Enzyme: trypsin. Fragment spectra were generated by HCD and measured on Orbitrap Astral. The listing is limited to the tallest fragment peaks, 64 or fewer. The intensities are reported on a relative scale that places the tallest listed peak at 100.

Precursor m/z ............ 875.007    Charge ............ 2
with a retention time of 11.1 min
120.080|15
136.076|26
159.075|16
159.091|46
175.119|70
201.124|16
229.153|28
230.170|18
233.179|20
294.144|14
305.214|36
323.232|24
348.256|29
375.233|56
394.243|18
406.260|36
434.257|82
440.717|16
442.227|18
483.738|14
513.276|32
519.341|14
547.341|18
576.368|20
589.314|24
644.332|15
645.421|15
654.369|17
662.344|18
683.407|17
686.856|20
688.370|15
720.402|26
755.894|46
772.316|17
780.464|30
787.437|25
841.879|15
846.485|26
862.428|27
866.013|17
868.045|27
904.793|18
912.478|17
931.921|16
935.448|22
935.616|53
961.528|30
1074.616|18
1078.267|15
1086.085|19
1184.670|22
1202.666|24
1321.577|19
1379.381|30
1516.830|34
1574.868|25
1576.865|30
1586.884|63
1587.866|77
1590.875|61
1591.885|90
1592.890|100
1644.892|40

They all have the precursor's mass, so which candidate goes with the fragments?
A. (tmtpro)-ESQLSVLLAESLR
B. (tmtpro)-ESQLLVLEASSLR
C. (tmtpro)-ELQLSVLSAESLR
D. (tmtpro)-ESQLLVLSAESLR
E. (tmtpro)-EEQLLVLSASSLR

Select C ((tmtpro)-ELQLSVLSAESLR).

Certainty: 0.99
Annotation: 175.12 is y1; 305.21 is intact tag; 375.23 is y3; 406.26 is a1; 434.26 is b1; 519.34 is a2; 547.34 is b2; 644.33 is y6-H2O; 662.34 is y6; 866.01 is p-H2O++; 961.53 is y9; 1074.62 is y10; 1184.67 is y11-H2O; 1202.67 is y11; 1574.87 is b12